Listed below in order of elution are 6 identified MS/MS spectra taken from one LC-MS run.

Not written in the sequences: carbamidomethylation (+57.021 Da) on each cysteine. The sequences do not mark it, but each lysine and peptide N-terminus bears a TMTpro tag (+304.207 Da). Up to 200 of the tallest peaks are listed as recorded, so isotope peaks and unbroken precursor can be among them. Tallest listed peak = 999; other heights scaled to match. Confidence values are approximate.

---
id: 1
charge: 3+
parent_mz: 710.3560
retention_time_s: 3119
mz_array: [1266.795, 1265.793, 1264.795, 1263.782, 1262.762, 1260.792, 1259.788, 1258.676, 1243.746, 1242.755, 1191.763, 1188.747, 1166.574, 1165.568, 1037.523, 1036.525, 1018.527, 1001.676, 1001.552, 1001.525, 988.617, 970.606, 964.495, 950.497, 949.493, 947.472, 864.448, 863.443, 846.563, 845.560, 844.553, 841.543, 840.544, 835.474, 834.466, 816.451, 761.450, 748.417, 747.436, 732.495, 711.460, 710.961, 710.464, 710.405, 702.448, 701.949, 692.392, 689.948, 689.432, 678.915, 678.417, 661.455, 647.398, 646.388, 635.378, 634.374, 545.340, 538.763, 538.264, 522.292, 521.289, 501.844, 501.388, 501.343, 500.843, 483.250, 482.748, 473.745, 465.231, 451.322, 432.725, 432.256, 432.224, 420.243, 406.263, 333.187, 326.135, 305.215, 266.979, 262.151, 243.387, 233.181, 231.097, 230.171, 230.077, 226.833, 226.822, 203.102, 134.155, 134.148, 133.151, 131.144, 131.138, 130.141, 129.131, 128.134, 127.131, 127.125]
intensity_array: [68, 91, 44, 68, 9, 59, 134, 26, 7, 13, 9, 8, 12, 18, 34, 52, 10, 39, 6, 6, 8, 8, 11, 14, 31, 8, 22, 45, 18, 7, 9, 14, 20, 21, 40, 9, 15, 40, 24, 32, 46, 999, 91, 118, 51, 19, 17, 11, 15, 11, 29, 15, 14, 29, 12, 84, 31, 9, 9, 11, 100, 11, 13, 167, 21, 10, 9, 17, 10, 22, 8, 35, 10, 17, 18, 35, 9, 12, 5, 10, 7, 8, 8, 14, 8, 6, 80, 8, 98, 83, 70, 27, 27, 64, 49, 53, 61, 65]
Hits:
1) TDLNDTESDSTTLVASR: 99%
Calculated monoisotopic mass: 2128.0456 Da
Order taken from the database: S16-R17
Annotated peaks: 262.151: y2+, 333.187: y3+, 432.256: y4+, 545.340: y5+, 646.388: y6+, 747.436: y7+, 834.466: y8+, 949.493: y9+, 1036.525: y10+, 1165.568: y11+, 406.263: b1+, 521.289: b2+, 634.374: b3+, 748.417: b4+, 863.443: b5+, 964.495: b6+, 816.451: y8-H2O+, 947.472: b6-NH3+, 305.215: cleaved tag, 127.125: reporter, 127.131: reporter, 128.134: reporter, 129.131: reporter, 130.141: reporter, 131.138: reporter, 131.144: reporter, 133.151: reporter, 134.148: reporter, 134.155: reporter, 522.292: b2+ iso1, 635.378: b3+ iso1, 835.474: y8+ iso1, 864.448: b5+ iso1, 950.497: y9+ iso1, 1037.523: y10+ iso1, 1166.574: y11+ iso1

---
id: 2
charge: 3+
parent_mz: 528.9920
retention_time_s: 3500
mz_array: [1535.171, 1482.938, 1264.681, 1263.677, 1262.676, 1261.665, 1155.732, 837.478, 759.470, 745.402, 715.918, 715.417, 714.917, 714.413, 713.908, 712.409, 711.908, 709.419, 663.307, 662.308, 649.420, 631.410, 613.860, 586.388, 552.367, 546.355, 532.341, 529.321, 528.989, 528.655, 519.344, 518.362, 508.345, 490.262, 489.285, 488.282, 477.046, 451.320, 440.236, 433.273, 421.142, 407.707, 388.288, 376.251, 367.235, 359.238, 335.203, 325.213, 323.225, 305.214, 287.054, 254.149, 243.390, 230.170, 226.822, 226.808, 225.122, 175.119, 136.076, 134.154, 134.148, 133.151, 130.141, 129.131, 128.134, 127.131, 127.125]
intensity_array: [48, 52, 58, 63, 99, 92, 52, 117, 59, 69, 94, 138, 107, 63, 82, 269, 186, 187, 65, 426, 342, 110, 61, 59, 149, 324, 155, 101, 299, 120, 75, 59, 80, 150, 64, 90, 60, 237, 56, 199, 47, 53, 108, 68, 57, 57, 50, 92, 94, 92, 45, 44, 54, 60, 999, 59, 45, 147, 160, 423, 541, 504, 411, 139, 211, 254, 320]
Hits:
1) QIYQVPTK: 99%
Calculated monoisotopic mass: 1583.9532 Da
Order taken from the database: none
Annotated peaks: 451.320: y1+, 552.367: y2+, 649.420: y3+, 325.213: y3++, 433.273: b1+, 546.355: b2+, 709.419: b3+, 837.478: b4+, 631.410: y3-H2O+, 518.362: a2+, 528.989: parent+++, 136.076: imm Y, 305.214: cleaved tag, 127.125: reporter, 127.131: reporter, 128.134: reporter, 129.131: reporter, 130.141: reporter, 133.151: reporter, 134.148: reporter, 134.154: reporter, 529.321: parent+++ iso1

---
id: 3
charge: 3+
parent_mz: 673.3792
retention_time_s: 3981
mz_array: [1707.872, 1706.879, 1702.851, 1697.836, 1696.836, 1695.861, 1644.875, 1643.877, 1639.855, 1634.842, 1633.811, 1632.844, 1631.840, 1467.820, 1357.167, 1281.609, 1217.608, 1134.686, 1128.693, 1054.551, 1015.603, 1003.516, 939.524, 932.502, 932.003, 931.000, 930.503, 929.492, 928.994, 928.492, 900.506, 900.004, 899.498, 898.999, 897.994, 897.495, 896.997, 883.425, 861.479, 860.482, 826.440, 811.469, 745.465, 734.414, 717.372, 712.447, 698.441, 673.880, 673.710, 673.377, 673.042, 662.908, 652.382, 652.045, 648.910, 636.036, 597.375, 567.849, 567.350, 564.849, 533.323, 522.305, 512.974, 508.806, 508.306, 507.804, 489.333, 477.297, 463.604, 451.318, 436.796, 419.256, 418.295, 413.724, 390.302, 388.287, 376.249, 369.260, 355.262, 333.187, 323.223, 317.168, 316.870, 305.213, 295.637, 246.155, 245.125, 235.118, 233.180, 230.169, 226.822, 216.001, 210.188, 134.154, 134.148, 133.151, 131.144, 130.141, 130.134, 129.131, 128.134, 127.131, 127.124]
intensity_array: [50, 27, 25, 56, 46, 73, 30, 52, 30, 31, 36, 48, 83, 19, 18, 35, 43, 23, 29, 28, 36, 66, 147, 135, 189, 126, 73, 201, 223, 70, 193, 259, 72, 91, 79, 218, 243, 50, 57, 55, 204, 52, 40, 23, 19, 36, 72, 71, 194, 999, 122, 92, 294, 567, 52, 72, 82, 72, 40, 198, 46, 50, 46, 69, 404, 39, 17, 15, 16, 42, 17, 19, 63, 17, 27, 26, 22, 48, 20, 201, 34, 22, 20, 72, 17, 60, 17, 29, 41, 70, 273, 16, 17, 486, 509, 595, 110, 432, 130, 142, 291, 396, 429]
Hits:
1) KYDIPVVM(+15.99)DSAR: 99%
Calculated monoisotopic mass: 2017.1163 Da
Order taken from the database: Y2-D3, P5-V6, M8-D9, A11-R12
Annotated peaks: 246.155: y2+, 333.187: y3+, 1003.516: y9+, 1281.609: y11+, 369.260: b1++, 1015.603: b3+, 508.306: b3++, 1128.693: b4+, 564.849: b4++, 662.908: b6++, 712.447: b7++, 826.440: y8-CH4SO+, 939.524: y9-CH4SO+, 1054.551: y10-CH4SO+, 1217.608: y11-CH4SO+, 652.045: parent-CH4SO+++, 673.377: parent+++, 305.213: cleaved tag, 127.124: reporter, 127.131: reporter, 128.134: reporter, 129.131: reporter, 130.134: reporter, 130.141: reporter, 131.144: reporter, 133.151: reporter, 134.148: reporter, 134.154: reporter, 508.806: b3++ iso1, 652.382: parent-CH4SO+++ iso1, 673.710: parent+++ iso1

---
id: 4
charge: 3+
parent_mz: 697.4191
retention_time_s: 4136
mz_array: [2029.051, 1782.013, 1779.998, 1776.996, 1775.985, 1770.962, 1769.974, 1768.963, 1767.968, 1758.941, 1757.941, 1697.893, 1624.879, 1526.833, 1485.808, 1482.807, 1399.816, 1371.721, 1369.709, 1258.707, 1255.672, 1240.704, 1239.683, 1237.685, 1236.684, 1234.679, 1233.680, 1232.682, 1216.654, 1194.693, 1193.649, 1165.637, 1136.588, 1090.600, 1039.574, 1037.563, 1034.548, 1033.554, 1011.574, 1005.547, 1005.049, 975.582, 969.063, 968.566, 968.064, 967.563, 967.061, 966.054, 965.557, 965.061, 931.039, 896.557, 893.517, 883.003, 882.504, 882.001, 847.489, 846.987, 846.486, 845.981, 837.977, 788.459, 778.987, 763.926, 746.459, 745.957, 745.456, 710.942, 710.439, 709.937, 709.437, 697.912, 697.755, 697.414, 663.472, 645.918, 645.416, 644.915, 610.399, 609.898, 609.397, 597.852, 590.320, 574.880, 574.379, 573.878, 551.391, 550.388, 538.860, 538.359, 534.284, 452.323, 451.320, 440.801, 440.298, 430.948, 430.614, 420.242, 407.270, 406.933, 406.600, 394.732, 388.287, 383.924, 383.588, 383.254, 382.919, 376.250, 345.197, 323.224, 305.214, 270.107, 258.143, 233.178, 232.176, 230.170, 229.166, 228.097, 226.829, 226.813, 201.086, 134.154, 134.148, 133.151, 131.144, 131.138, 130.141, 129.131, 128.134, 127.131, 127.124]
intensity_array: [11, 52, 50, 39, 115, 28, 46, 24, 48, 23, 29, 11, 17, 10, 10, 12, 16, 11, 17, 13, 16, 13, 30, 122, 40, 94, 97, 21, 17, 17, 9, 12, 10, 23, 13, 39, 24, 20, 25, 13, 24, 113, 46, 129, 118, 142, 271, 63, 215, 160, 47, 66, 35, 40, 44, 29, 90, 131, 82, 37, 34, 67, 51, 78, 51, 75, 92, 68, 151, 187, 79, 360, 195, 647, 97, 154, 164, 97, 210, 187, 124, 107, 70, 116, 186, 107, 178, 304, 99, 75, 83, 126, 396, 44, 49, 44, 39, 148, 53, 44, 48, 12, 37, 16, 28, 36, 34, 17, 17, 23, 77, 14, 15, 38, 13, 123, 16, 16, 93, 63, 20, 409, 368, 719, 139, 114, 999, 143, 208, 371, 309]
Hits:
1) GGDIKDFANLK: 90%
Calculated monoisotopic mass: 2089.2353 Da
Order taken from the database: G1-D3, I4-K5, F7-N9
Annotated peaks: 451.320: y1+, 896.557: y5+, 1011.574: y6+, 778.987: y8++, 534.284: b3+, 1194.693: b6+, 597.852: b6++, 1526.833: b9+, 763.926: b9++, 697.414: parent+++, 305.214: cleaved tag, 127.124: reporter, 127.131: reporter, 128.134: reporter, 129.131: reporter, 130.141: reporter, 131.138: reporter, 131.144: reporter, 133.151: reporter, 134.148: reporter, 134.154: reporter, 452.323: y1+ iso1, 697.755: parent+++ iso1

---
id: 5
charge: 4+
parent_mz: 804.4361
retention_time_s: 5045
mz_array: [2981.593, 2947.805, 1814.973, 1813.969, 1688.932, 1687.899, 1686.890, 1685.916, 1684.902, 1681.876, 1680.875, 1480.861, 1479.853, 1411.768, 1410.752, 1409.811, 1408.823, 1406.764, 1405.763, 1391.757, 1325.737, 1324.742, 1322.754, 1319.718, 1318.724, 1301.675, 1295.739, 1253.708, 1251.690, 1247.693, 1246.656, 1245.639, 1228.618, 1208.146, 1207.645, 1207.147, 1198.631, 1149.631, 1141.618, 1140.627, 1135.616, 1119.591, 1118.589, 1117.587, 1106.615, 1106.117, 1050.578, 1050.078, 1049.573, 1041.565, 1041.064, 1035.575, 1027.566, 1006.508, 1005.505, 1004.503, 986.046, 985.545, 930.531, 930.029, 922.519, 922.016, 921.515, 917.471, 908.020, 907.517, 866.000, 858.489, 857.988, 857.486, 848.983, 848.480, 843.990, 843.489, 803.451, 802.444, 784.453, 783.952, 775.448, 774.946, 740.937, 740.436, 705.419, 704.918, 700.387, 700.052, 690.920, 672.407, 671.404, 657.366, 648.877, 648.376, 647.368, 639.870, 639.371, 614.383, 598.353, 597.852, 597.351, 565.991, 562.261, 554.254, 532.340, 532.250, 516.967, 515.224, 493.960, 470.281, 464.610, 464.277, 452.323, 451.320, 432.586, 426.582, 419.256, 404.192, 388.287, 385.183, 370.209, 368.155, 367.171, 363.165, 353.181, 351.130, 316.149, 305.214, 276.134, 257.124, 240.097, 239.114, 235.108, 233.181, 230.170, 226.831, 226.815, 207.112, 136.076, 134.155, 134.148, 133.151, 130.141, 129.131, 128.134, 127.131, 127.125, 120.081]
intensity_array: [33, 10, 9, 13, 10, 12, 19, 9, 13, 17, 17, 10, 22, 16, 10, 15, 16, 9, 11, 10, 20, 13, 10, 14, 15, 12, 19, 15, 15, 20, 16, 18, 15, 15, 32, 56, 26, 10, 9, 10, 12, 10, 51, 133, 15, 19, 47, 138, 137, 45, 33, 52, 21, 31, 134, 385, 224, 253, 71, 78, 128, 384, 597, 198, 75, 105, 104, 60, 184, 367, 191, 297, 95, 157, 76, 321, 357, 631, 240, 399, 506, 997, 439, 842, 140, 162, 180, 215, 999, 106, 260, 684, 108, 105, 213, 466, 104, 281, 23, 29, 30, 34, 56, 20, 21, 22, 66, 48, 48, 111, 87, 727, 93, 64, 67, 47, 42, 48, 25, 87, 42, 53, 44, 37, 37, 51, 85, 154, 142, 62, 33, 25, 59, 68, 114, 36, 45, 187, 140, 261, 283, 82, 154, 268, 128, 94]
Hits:
1) NLDDKTIASFQQQLSDMGYK: 99%
Calculated monoisotopic mass: 3213.7161 Da
Order taken from the database: D4-K5
Annotated peaks: 451.320: y1+, 614.383: y2+, 671.404: y3+, 802.444: y4+, 917.471: y5+, 1004.503: y6+, 1117.587: y7+, 1245.639: y8+, 419.256: b1+, 532.340: b2+, 647.368: b3+, 597.852: b5++, 1295.739: b6+, 648.376: b6++, 1408.823: b7+, 704.918: b7++, 1479.853: b8+, 740.436: b8++, 783.952: b9++, 857.486: b10++, 921.515: b11++, 985.545: b12++, 1049.573: b13++, 1106.117: b14++, 1149.631: b15++, 1207.147: b16++, 597.351: y2-NH3+, 1228.618: y8-NH3+, 639.371: b6-H2O++, 774.946: b9-H2O++, 848.480: b10-H2O++, 1041.064: b13-NH3++, 1140.627: b15-H2O++, 1198.631: b16-NH3++, 207.112: internal-SF-CO, 235.108: internal-SF, 257.124: internal-QQ, 276.134: internal-FQ, 316.149: internal-LSD, 363.165: internal-SFQ, 370.209: internal-QQL, 385.183: internal-QQQ, 404.192: internal-FQQ, 532.250: internal-FQQQ, 120.081: imm F, 136.076: imm Y, 305.214: cleaved tag, 127.125: reporter, 127.131: reporter, 128.134: reporter, 129.131: reporter, 130.141: reporter, 133.151: reporter, 134.148: reporter, 134.155: reporter, 452.323: y1+ iso1, 598.353: b5++ iso1, 639.870: b6-H2O++ iso1, 648.877: b6++ iso1, 672.407: y3+ iso1, 705.419: b7++ iso1, 740.937: b8++ iso1, 775.448: b9-H2O++ iso1, 784.453: b9++ iso1, 803.451: y4+ iso1, 848.983: b10-H2O++ iso1, 857.988: b10++ iso1, 858.489: b10++ iso2, 922.016: b11++ iso1, 922.519: b11++ iso2, 986.046: b12++ iso1, 1005.505: y6+ iso1, 1006.508: y6+ iso2, 1041.565: b13-NH3++ iso1, 1050.078: b13++ iso1, 1050.578: b13++ iso2, 1106.615: b14++ iso1, 1118.589: y7+ iso1, 1119.591: y7+ iso2, 1207.645: b16++ iso1, 1208.146: b16++ iso2, 1480.861: b8+ iso1

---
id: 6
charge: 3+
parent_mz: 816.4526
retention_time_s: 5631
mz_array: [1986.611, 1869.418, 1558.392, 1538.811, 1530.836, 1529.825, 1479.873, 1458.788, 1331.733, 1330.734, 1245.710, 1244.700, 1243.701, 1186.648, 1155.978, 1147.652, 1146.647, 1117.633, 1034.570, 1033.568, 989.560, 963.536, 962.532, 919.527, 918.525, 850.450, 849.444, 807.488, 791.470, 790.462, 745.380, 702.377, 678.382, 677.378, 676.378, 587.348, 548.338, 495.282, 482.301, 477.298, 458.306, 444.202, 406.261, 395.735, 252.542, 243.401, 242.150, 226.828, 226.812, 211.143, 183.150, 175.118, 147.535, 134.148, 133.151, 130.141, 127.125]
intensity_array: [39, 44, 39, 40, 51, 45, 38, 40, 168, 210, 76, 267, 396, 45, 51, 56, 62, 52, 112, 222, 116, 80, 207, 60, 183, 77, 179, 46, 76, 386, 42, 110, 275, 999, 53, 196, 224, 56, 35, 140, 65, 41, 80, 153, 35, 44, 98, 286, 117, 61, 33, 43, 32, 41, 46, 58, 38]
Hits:
1) TAAELQAQSPLALFDELGLR: 99%
Calculated monoisotopic mass: 2446.3392 Da
Order taken from the database: L17-L19
Annotated peaks: 175.118: y1+, 458.306: y4+, 587.348: y5+, 702.377: y6+, 849.444: y7+, 962.532: y8+, 1033.568: y9+, 1146.647: y10+, 1243.701: y11+, 1330.734: y12+, 1458.788: y13+, 1529.825: y14+, 406.261: b1+, 477.298: b2+, 548.338: b3+, 677.378: b4+, 790.462: b5+, 918.525: b6+, 989.560: b7+, 1117.633: b8+, 1186.648: b9-H2O+, 183.150: internal-PL-CO, 211.143: internal-PL, 242.150: internal-LQ, 127.125: reporter, 130.141: reporter, 133.151: reporter, 134.148: reporter, 678.382: b4+ iso1, 791.470: b5+ iso1, 850.450: y7+ iso1, 919.527: b6+ iso1, 963.536: y8+ iso1, 1034.570: y9+ iso1, 1147.652: y10+ iso1, 1244.700: y11+ iso1, 1245.710: y11+ iso2, 1331.733: y12+ iso1, 1530.836: y14+ iso1

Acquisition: Cleavage enzyme: trypsin. Measured on Orbitrap Fusion Lumos.